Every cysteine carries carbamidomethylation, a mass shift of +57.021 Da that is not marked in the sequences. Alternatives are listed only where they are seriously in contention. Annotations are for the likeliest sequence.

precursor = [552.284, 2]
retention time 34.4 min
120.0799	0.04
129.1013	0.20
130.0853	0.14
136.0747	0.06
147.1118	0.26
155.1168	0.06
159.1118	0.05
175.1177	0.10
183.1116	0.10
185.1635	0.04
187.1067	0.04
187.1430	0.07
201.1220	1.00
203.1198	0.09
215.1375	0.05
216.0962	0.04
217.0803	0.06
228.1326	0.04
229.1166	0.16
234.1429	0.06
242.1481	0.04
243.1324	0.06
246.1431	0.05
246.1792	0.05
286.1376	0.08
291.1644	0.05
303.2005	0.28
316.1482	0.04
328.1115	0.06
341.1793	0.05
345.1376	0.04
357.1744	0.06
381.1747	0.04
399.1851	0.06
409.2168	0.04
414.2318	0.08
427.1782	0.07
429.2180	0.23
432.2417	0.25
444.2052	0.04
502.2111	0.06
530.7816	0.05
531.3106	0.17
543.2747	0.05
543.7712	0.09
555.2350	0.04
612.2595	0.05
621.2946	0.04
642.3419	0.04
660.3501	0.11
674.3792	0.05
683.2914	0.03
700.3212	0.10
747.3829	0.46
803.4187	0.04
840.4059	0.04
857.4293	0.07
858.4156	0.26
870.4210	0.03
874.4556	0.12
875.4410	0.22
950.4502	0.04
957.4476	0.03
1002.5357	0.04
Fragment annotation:
129.1013 y1-H2O
130.0853 y1-NH3
147.1118 y1
201.1220 a2
216.0962 internal QS
217.0803 internal SE
229.1166 b2
242.1481 internal LQ
246.1792 y2
286.1376 internal VEG
303.2005 y3
316.1482 internal SEV
345.1376 internal QSE
357.1744 b3
414.2318 y4-H2O
427.1782 b4-NH3
429.2180 y8-H2O++
432.2417 y4
444.2052 b4
531.3106 y5
543.2747 precursor-H2O++
543.7712 precursor-NH3++
555.2350 b5-H2O
642.3419 y6-H2O
660.3501 y6
747.3829 y7
857.4293 y8-H2O
858.4156 y8-NH3
875.4410 y8
957.4476 b9
Call: N[Deamidated]LQSEVEGVK
Probability correct: 99%
Lower-ranked matches: none in contention
Modifications: deamidation on N1 | Monoisotopic mass: 1102.5506 Da | Share of listed intensity explained: 71% | Bonds covered: 8 of 9 | Observed mass: 1102.553 Da | Residues the ladder does not order: N1-L2

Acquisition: Source species: Homo sapiens. Experimental condition: clinical group: histologically normal; time: adult; material: monocytes; extract: basic reversed-phase peptide fractionation; method: basic reversed-phase fractionation, LTQ Orbitrap Elite; fraction: 10. Protein cleavage by trypsin. MS/MS fragmentation: HCD.